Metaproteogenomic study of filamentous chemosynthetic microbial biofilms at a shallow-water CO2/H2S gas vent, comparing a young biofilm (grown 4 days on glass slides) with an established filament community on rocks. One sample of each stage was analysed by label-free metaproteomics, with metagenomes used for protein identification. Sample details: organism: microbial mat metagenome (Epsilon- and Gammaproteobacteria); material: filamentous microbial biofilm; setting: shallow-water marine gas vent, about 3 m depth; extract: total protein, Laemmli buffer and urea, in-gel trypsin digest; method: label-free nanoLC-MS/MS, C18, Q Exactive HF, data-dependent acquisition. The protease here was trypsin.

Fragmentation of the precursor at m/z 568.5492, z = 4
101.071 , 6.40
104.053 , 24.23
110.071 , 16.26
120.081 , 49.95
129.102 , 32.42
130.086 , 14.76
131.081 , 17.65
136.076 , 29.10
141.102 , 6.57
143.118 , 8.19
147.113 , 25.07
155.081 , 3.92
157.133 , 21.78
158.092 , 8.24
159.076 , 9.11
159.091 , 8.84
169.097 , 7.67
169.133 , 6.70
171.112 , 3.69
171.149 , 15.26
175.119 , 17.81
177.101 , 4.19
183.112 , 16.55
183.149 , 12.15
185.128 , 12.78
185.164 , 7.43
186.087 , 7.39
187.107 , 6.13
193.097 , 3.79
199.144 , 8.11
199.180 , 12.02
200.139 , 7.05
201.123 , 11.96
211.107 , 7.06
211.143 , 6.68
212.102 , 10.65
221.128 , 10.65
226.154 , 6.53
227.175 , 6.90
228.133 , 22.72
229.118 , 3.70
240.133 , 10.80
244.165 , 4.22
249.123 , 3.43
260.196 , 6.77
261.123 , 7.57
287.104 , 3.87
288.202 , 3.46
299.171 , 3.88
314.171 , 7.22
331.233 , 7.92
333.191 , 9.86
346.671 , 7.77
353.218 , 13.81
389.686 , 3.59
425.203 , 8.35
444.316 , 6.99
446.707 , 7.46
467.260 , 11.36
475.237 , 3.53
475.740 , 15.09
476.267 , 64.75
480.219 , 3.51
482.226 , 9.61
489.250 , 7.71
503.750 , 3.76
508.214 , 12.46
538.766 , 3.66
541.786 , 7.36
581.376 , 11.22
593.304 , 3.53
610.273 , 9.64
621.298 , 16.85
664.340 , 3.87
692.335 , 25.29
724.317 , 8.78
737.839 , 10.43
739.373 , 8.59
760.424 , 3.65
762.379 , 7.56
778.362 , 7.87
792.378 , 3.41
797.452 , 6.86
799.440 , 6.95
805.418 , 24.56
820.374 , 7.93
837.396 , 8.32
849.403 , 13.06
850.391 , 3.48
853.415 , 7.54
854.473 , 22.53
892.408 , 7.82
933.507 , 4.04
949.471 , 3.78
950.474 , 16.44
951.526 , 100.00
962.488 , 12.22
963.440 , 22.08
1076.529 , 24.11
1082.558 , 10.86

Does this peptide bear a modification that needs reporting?
Yes, the following: carbamidomethylation on C8.

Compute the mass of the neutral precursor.
The calculation (m/z − 1.00728) × 4 returns 2270.168 Da.

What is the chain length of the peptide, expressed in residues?
Residue count: 22.

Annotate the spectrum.
951.526,y9
476.267,y9++
129.102,y1-H2O
147.113,y1
104.053,immonium M
1076.529,b11
228.133,b2
854.473,y8
621.298,internal PGSEHL
110.071,immonium H
130.086,y1-NH3
353.218,internal PAAL
508.214,internal PGSEH
467.260,y9-H2O++
581.376,y5
1082.558,y10
240.133,internal PAA
837.396,b8
820.374,b8-NH3
331.233,y3
541.786,y10++
211.107,b2-NH3
200.139,a2
444.316,y4
797.452,y7
260.196,y2
933.507,y9-H2O
299.171,b3
538.766,b11++

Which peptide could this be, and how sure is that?
INAVAHAC(+57.02)PAALMPGSEHLALK
Match probability: 0.99
Alternative assignments: none

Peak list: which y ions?
y1, y2, y3, y4, y5, y7, y8, y9 and y10.

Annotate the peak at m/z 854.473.
m/z 854.473 is assigned as y8, that is, the last 8 residues (GSEHLALK), charge 1+.